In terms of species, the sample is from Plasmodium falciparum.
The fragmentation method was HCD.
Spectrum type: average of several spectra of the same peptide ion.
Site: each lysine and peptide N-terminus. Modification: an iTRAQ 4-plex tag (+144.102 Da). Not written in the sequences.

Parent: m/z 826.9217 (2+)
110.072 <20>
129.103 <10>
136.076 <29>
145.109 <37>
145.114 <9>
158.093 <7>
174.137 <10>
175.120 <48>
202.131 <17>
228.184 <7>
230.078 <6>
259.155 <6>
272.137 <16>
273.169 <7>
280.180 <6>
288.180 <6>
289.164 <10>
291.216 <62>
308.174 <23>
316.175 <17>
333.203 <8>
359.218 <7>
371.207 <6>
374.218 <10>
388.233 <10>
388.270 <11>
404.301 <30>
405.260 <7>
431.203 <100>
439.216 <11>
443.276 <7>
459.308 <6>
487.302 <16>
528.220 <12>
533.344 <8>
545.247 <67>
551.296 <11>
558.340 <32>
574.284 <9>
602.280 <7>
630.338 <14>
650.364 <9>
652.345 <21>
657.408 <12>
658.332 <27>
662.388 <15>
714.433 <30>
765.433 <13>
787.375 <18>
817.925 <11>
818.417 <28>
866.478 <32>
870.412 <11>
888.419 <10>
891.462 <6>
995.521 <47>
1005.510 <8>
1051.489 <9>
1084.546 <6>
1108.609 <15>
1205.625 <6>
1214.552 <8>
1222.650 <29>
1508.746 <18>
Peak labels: 431.203: b3; 545.247: b4; 175.120: y1; 995.521: y8; 145.109: cleaved tag; 866.478: y7; 136.076: Imm-Y; 1222.650: y10; 818.417: precursor-NH3(2+); 658.332: b5; 652.345: y5; 787.375: b6; 316.175: b2; 202.131: b1; 272.137: y2-NH3; 1108.609: y9; 630.338: a5; 765.433: y6; 528.220: b4-NH3; 551.296: y4; 870.412: b7-H2O; 817.925: precursor-H2O(2+); 388.233: y3; 289.164: y2; 888.419: b7; 174.137: a1; 374.218: y6-H2O(2+); 158.093: y1-NH3; 288.180: a2; 1084.546: b9-H2O; 1205.625: y10-NH3; 230.078: int ND; 371.207: y3-NH3
Possible identities:
- GNDNIETITYVNR (prob. 99%)
Bonds covered: 12 of 12
Residues whose order the peaks leave open: none